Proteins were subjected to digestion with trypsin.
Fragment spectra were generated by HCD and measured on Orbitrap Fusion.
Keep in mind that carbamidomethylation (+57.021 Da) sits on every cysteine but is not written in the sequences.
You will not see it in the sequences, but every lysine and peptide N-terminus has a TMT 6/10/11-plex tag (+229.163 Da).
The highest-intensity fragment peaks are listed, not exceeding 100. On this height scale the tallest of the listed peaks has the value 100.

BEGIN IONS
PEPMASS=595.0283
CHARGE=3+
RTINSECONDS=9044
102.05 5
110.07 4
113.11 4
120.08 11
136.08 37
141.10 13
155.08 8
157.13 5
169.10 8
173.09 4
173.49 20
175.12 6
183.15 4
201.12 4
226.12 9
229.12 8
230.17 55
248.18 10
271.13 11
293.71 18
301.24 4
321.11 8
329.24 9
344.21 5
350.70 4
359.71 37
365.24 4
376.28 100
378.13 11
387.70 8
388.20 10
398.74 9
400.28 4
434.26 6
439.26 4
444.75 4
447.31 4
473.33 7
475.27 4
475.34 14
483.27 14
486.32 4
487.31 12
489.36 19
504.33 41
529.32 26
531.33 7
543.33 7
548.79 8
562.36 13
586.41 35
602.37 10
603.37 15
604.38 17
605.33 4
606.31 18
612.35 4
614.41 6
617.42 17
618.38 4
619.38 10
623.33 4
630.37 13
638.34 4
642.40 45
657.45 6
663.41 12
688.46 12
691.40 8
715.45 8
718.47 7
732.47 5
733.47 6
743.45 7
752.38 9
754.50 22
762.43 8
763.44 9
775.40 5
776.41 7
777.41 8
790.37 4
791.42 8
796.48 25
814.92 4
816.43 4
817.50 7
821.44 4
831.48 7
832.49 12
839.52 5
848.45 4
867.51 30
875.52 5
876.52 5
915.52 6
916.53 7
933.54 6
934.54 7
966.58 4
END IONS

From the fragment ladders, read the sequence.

For the precursor at m/z 595.0283 in charge state 3+, the neutral mass is 1782.063 Da.

We read the y series from the C-terminus, starting from water plus a proton (19.018):
y1 376.28: +357.26 = K(+229.16)
y2 504.33: +128.05 = Q
y3 617.42: +113.09 = L/I
y4 688.46: +71.04 = A
y5 817.50: +129.04 = E
What remains between the final y ion and the whole peptide (MH+)? 965.57 = an unresolved gap

b ladder, starting at 1.007 for a proton, read from the N-terminus:
b1 329.24: +328.23 = V with the terminal +229.16
b2 400.28: +71.04 = A
b3 529.32: +129.04 = E
b4 642.40: +113.08 = L/I
b6 796.48: +154.08 = a gap that may be G + P (this step gives no order)
b7 867.51: +71.03 = A
b8 966.58: +99.07 = V

From these steps alone: VAEL<gap 154.08>AVEALQK. Mass does not tell L from I, so L stands for either.

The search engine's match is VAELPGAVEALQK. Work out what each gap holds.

154.08 Da is PG, whose residues add up to 154.074.
Its calculated mass is 1782.066 Da, and the precursor gives 1782.063.

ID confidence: confident
Labelled peaks: 376.28 y1 | 504.33 y2 | 617.42 y3 | 688.46 y4 | 817.50 y5 | 329.24 b1 | 400.28 b2 | 529.32 b3 | 642.40 b4 | 796.48 b6 | 867.51 b7 | 966.58 b8 | 486.32 y2-H2O | 487.31 y2-NH3 | 301.24 a1 | 614.41 a4 | 839.52 a7 | 226.12 int. PGA | 102.05 immonium E | 230.17 tag ion